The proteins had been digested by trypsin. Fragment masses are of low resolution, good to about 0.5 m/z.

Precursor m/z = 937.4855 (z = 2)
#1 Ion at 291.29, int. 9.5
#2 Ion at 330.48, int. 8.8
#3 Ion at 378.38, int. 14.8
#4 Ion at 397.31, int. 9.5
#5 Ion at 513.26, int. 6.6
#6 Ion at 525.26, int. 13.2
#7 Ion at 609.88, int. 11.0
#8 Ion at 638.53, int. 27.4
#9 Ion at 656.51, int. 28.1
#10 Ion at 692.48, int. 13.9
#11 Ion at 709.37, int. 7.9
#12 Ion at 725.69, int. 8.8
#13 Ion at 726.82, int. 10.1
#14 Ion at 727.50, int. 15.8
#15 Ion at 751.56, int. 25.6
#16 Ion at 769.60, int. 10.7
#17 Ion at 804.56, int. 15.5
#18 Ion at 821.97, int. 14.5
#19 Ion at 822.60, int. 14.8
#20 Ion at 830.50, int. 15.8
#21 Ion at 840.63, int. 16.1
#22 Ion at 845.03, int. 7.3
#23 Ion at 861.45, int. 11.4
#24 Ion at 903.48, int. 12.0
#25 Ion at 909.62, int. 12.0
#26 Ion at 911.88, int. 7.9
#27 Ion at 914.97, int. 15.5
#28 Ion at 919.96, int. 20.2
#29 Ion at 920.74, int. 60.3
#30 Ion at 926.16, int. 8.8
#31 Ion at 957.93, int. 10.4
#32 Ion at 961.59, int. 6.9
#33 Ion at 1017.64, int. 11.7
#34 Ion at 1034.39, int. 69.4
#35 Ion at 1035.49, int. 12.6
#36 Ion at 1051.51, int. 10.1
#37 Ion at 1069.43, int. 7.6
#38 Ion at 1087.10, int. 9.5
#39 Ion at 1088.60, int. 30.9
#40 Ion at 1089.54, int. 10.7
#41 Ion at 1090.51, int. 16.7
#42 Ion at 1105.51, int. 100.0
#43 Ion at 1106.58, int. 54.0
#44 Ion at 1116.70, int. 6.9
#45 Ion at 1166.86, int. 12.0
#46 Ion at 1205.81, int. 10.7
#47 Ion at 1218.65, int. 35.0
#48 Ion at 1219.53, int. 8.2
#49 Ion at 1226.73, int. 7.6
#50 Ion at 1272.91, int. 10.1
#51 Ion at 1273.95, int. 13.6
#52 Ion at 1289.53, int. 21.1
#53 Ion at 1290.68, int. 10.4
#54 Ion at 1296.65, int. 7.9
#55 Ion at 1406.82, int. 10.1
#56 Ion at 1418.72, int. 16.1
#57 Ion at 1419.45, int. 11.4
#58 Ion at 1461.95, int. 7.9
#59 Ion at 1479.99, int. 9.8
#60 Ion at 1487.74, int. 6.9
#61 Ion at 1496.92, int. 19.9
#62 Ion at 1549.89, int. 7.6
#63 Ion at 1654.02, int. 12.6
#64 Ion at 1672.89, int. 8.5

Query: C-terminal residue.
K = lysine.

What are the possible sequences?
ITIQEAIANNNNSLSSGK
Confidence: very high, 99%
Also possible: none

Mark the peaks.
y_3+ (291.29) | y_4+ (378.38) | y_7+ (692.48) | y_9+ (920.74) | y_10+ (1034.39) | y_11+ (1105.51) | y_12+ (1218.65) | y_12++ (609.88) | y_13+ (1289.53) | y_14+ (1418.72) | y_16++ (830.50) | b_6+ (656.51) | b_7+ (769.60) | b_8+ (840.63) | b_12+ (1296.65) | b_14+ (1496.92) | y_9-NH3+ (903.48) | y_11-NH3+ (1088.60) | b_6-H2O+ (638.53) | b_7-H2O+ (751.56) | b_8-H2O+ (822.60) | b_10-NH3+ (1051.51) | b_16-NH3+ (1654.02) | y_10+ M+1 (1035.49) | y_11-NH3+ M+1 (1089.54) | y_11+ M+1 (1106.58) | y_12+ M+1 (1219.53) | y_13+ M+1 (1290.68)

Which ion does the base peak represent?
It is y_11+ at m/z 1105.51: the last 11 residues (ANNNNSLSSGK), charge 1+.